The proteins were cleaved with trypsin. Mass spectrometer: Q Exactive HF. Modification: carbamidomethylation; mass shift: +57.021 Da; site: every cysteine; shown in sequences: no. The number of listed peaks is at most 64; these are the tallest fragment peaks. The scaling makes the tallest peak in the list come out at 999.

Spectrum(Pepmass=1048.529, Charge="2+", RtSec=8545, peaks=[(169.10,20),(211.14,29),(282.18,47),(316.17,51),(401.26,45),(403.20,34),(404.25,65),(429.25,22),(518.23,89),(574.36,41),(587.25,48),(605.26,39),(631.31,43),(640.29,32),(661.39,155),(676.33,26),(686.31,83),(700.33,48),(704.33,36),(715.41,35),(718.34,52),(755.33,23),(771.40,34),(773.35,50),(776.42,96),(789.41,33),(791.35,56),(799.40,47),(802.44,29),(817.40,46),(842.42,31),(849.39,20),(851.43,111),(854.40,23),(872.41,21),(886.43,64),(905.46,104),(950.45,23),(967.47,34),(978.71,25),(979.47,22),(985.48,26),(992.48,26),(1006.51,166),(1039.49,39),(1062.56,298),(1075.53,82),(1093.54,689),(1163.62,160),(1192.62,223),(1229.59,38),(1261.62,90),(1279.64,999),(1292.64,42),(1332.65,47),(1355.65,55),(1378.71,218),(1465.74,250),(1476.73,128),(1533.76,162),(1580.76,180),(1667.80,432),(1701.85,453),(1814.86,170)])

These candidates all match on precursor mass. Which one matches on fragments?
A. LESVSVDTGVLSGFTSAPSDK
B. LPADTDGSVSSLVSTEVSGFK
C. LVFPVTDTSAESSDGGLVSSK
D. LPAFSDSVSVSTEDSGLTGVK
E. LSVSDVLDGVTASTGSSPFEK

Candidate D. b and y ions matched in the spectrum: 2 for A, 3 for B, 0 for C, 20 for D and 0 for E.

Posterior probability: 0.99
Annotated peaks:
| m/z | ion |
|---|---|
| 404.25 | y4 |
| 574.36 | y6 |
| 661.39 | y7 |
| 776.42 | y8 |
| 905.46 | y9 |
| 1006.51 | y10 |
| 1093.54 | y11 |
| 1192.62 | y12 |
| 1279.64 | y13 |
| 1378.71 | y14 |
| 1465.74 | y15 |
| 1580.76 | y16 |
| 1667.80 | y17 |
| 1814.86 | y18 |
| 211.14 | b2 |
| 282.18 | b3 |
| 429.25 | b4 |
| 631.31 | b6 |
| 718.34 | b7 |
| 817.40 | b8 |
| 1075.53 | y11-18 |
| 1261.62 | y13-18 |
| 700.33 | b7-18 |
| 799.40 | b8-18 |
| 886.43 | b9-18 |
| 401.26 | a4 |
| 789.41 | a8 |
| 169.10 | int(PA) |
| 316.17 | int(PAF) |
| 403.20 | int(PAFS) |
| 518.23 | int(PAFSD) |
| 605.26 | int(PAFSDS) |